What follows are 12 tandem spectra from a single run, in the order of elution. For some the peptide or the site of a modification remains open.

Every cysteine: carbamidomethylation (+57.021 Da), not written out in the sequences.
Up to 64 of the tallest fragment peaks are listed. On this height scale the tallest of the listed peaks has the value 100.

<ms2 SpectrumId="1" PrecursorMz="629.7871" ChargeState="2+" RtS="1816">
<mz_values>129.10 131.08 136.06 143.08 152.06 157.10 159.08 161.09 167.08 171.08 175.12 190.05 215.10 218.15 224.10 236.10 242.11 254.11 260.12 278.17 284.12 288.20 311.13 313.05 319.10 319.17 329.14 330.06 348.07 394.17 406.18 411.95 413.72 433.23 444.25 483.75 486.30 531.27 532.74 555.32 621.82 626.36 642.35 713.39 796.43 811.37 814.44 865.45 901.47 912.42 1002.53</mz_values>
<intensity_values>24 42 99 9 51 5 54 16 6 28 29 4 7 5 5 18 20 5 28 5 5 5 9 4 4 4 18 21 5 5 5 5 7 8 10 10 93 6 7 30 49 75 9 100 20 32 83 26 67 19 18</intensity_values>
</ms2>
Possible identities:
1. SATSTSAS[Phospho]PTLR, 99%
Explained peaks: 713.39 (y7-H3PO4); 486.30 (y4); 814.44 (y8-H3PO4); 626.36 (y6-H3PO4); 901.47 (y9-H3PO4); 159.08 (b2); 131.08 (a2); 811.37 (y7); 555.32 (y5-H3PO4); 175.12 (y1); 260.12 (b3); 242.11 (b3-H2O); 912.42 (y8); 1002.53 (y10-H3PO4); 329.14 (b4-H2O); 406.18 (y7(2+)); 288.20 (y2)

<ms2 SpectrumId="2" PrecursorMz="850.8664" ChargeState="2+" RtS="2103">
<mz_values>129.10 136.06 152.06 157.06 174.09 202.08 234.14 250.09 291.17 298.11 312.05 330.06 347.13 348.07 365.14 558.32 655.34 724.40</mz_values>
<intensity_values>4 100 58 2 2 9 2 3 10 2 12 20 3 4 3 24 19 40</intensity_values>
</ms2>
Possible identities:
1. NSYNNSQAPS[Phospho]PGLGSK, 90%
Explained peaks: 724.40 (y8-H3PO4); 558.32 (y6); 291.17 (y3); 202.08 (b2); 129.10 (y1-H2O); 365.14 (b3); 347.13 (b3-H2O); 234.14 (y2); 174.09 (a2)

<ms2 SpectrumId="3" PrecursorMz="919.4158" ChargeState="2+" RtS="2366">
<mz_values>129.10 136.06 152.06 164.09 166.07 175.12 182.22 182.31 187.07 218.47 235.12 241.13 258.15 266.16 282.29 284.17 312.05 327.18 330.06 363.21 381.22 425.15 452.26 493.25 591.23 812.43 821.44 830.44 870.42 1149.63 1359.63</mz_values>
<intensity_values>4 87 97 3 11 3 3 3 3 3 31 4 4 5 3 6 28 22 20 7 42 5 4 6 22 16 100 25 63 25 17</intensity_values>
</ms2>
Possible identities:
1. TRS[Phospho]PS[Phospho]PTLGESLAPHK, 90%
Explained peaks: 870.42 (p-H3PO4(2+)); 381.22 (y3); 1149.63 (y11); 327.18 (b3-H3PO4); 591.23 (b5-H3PO4); 1359.63 (b13-H3PO4); 363.21 (y3-H2O); 284.17 (y2); 425.15 (b3); 266.16 (y2-H2O); 241.13 (b2-NH3); 452.26 (y4); 258.15 (b2); 129.10 (y1-H2O)

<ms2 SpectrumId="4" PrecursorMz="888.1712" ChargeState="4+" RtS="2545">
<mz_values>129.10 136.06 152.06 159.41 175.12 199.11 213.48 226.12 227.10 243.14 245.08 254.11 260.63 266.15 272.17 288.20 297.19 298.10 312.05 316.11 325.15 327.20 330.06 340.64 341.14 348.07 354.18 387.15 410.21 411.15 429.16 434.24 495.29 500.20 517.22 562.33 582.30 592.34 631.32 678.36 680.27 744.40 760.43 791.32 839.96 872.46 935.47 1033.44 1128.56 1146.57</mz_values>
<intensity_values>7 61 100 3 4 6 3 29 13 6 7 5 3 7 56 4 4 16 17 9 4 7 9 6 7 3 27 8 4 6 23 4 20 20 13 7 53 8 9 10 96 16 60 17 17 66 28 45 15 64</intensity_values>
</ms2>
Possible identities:
1. EDAAPTKPAPPAPPPPQNLQPESDAPQQPGSS[Phospho]PR, 50%
2. EDAAPTKPAPPAPPPPQNLQPESDAPQQPGS[Phospho]SPR, 10%
Positional isomers that this scan does not fully resolve.
Explained peaks (first sequence): 680.27 (y6); 1146.57 (b12); 272.17 (y2); 582.30 (y6-H3PO4); 1033.44 (y9); 226.12 (PQ internal); 935.47 (y9-H3PO4); 354.18 (PQQ internal); 429.16 (PESD internal); 495.29 (PTKPA internal); 500.20 (PESDA internal); 298.10 (b3-H2O); 1128.56 (b12-H2O); 227.10 (PE internal); 517.22 (y9(2+)); 678.36 (PPQNLQ internal); 631.32 (PPPPQN internal); 316.11 (b3); 592.34 (PTKPAP internal); 387.15 (b4); 327.20 (PTK internal); 245.08 (b2); 266.15 (PAP internal); 199.11 (PT internal); 340.64 (y6(2+)); 175.12 (y1); 434.24 (PAPPA internal); 297.19 (KPA internal)

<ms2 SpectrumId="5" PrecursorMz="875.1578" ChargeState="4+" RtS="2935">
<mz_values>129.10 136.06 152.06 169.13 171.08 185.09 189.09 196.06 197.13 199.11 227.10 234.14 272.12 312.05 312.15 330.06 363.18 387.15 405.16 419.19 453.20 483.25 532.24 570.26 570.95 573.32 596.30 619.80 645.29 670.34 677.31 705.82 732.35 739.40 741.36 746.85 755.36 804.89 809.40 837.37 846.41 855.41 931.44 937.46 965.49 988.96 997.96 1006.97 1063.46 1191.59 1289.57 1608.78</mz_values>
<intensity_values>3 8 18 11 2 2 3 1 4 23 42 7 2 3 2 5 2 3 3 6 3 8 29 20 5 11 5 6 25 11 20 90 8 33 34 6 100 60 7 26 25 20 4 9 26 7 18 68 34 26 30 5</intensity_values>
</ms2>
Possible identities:
1. RAPQAFEHSDVDGVVTSTDPVPEPEPS[Phospho]PLESK, 90%
Explained peaks: 755.36 (b14(2+)); 705.82 (b13(2+)); 1006.97 (b19(2+)); 804.89 (b15(2+)); 227.10 (PE internal); 1063.46 (y9); 739.40 (y7-H3PO4); 1289.57 (y11); 532.24 (y9(2+)); 1191.59 (y11-H3PO4); 965.49 (y9-H3PO4); 837.37 (y7); 645.29 (y11(2+)); 846.41 (b16-H2O(2+)); 199.11 (PE-CO internal); 677.31 (b12(2+)); 855.41 (b16(2+)); 570.26 (b10(2+)); 997.96 (b19-H2O(2+)); 573.32 (y5); 169.13 (PV-CO internal); 937.46 (b8); 483.25 (y9-H3PO4(2+)); 234.14 (y2); 619.80 (b11(2+)); 746.85 (b14-NH3(2+)); 419.19 (y7(2+)); 596.30 (y11-H3PO4(2+)); 1608.78 (b15); 197.13 (PV internal); 387.15 (DVDG internal); 453.20 (PEPE internal); 189.09 (TS internal); 405.16 (TSTD internal); 129.10 (y1-H2O); 312.15 (DPV internal); 363.18 (y3); 171.08 (TS-H2O internal); 272.12 (VDG internal)

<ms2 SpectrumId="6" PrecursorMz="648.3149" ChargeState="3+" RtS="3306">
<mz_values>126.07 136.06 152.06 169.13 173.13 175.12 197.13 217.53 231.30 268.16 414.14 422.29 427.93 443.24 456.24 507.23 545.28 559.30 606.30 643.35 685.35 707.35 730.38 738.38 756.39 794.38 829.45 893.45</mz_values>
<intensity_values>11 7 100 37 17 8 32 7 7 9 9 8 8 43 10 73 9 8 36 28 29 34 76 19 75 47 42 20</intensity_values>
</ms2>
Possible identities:
1. S[Phospho]LSSSLQAPVVSTVGM[Oxidation]QR, 40%
2. SLSS[Phospho]SLQAPVVSTVGM[Oxidation]QR, 15%
3. SLSSS[Phospho]LQAPVVSTVGM[Oxidation]QR, 15%
4. SLS[Phospho]SSLQAPVVSTVGM[Oxidation]QR, 15%
Positional isomers that this scan does not fully resolve.
Explained peaks (first sequence): 730.38 (y7-CH4SO); 756.39 (b8-H3PO4); 507.23 (y4); 794.38 (y7); 443.24 (y4-CH4SO); 829.45 (y8-CH4SO); 169.13 (PV-CO internal); 606.30 (y5); 707.35 (y6); 197.13 (PV internal); 685.35 (b7-H3PO4); 643.35 (y6-CH4SO); 893.45 (y8); 268.16 (APV internal); 545.28 (y10(2+)); 175.12 (y1)

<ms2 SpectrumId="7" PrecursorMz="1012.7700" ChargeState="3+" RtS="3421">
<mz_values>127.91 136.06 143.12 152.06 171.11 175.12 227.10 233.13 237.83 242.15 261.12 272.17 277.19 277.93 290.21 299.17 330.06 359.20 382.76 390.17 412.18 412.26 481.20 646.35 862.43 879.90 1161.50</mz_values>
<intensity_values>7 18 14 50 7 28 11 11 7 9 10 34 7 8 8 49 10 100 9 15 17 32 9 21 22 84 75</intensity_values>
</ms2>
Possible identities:
1. GIQLYDTPYEPEGQSVDS[Phospho]DSESTVSPR, 90%
Explained peaks: 359.20 (y3); 879.90 (y17-H3PO4(2+)); 1161.50 (y11-H3PO4); 299.17 (b3); 272.17 (y2); 412.26 (b4); 175.12 (y1); 862.43 (y8); 646.35 (y6); 412.18 (PEGQ internal); 390.17 (PYE internal); 143.12 (a2); 227.10 (EP internal); 233.13 (PY-CO internal); 261.12 (PY internal); 242.15 (IQ internal); 171.11 (b2)

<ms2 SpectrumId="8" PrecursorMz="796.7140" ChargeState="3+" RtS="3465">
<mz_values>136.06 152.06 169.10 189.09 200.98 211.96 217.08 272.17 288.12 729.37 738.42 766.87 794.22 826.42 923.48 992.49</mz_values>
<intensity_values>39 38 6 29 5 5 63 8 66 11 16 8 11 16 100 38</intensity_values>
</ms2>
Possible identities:
1. SEAAPASLEGGSLKS[Phospho]PPPFFYR, 90%
Explained peaks: 923.48 (y7); 288.12 (b3); 217.08 (b2); 992.49 (y8-H3PO4); 189.09 (a2); 826.42 (y6); 729.37 (y5); 766.87 (y13(2+)); 169.10 (AP internal)

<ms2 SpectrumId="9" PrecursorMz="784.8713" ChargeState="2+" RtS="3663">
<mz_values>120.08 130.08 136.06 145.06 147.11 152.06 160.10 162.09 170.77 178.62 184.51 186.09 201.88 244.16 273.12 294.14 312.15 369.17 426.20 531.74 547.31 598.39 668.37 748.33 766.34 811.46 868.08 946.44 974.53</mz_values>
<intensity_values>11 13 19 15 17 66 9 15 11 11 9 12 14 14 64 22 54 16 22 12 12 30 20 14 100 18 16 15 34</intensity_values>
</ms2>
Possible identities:
1. [Gln->pyro-Glu]-QISGQYSGS[Phospho]PQLLK, 65%
2. [Gln->pyro-Glu]-QISGQYS[Phospho]GSPQLLK, 25%
Positional isomers that this scan does not fully resolve.
Explained peaks (first sequence): 273.12 (SGQ internal); 312.15 (b3); 974.53 (y9-H3PO4); 598.39 (y5); 294.14 (b3-H2O); 811.46 (y8-H3PO4); 147.11 (y1); 369.17 (b4); 130.08 (y1-NH3)

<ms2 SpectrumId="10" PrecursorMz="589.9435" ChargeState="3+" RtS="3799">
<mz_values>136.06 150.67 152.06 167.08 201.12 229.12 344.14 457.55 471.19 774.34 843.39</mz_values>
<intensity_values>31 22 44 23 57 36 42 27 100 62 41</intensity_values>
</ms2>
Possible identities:
1. DLDLLASVPS[Phospho]PSSSGSR, 30%
2. DLDLLASVPSPSSS[Phospho]GSR, 10%
3. DLDLLASVPSPSSSGS[Phospho]R, 10%
4. DLDLLASVPSPSS[Phospho]SGSR, 5%
Positional isomers that this scan does not fully resolve.
Explained peaks (first sequence): 471.19 (y9(2+)); 201.12 (a2); 344.14 (b3); 843.39 (y9-H3PO4); 229.12 (b2)

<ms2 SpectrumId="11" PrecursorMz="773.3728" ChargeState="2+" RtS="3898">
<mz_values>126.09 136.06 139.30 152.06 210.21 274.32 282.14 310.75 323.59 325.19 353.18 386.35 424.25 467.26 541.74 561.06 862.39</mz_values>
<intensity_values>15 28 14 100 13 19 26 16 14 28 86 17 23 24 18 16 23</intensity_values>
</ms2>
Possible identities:
1. [Gln->pyro-Glu]-QGIAVMTPTVPGS[Phospho]PK, 85%
Explained peaks: 353.18 (b4); 325.19 (a4); 282.14 (b3); 467.26 (y5-H3PO4); 862.39 (y8)

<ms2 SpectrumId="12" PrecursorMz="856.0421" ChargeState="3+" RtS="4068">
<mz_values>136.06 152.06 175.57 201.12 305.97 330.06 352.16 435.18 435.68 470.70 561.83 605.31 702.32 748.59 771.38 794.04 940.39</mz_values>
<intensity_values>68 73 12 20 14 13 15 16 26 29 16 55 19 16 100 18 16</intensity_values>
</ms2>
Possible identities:
1. SLVQDS[Phospho]LSTNSSDLVAPS[Phospho]PDAFR, 15%
2. SLVQDSLS[Phospho]TNSSDLVAPS[Phospho]PDAFR, 15%
3. SLVQDSLSTNSS[Phospho]DLVAPS[Phospho]PDAFR, 10%
4. SLVQDSLSTNS[Phospho]SDLVAPS[Phospho]PDAFR, 10%
Positional isomers that this scan does not fully resolve.
Explained peaks (first sequence): 771.38 (y7-H3PO4); 605.31 (y5); 470.70 (y8(2+)); 201.12 (b2); 435.18 (y7(2+)); 940.39 (y8)

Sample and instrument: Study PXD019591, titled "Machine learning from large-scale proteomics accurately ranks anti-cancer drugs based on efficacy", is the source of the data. The sample is from Homo sapiens. The peptides result from digestion with trypsin. The data come from Q Exactive Plus.